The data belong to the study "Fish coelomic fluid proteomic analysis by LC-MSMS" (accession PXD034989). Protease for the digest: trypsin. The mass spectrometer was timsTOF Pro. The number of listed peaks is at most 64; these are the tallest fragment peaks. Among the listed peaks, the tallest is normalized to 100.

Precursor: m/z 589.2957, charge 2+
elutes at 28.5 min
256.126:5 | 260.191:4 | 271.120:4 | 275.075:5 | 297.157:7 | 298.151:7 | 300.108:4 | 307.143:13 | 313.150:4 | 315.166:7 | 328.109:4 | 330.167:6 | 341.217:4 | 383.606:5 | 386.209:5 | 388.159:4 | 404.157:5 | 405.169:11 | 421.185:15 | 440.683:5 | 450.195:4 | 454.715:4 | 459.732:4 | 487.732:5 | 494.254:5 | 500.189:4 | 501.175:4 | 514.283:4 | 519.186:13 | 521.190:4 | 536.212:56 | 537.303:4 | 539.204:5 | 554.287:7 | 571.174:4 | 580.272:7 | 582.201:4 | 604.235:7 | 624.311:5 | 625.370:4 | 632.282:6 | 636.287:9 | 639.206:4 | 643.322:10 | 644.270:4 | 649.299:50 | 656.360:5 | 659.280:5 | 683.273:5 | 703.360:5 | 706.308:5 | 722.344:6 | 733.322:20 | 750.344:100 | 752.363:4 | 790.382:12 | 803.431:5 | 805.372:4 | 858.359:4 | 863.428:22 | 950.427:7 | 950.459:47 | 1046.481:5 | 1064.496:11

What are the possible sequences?
INSITLDNC[Carbamidomethyl]K
Confidence: high

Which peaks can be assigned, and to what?
y2 = 307.143; y3 = 421.185; y4 = 536.212; y5 = 649.299; y6 = 750.344; y7 = 863.428; y8 = 950.459; y9 = 1064.496; b3 = 315.166; y3-NH3 = 404.157; y4-NH3 = 519.186; y6-NH3 = 733.322; b3-H2O = 297.157; internal-TLD = 330.167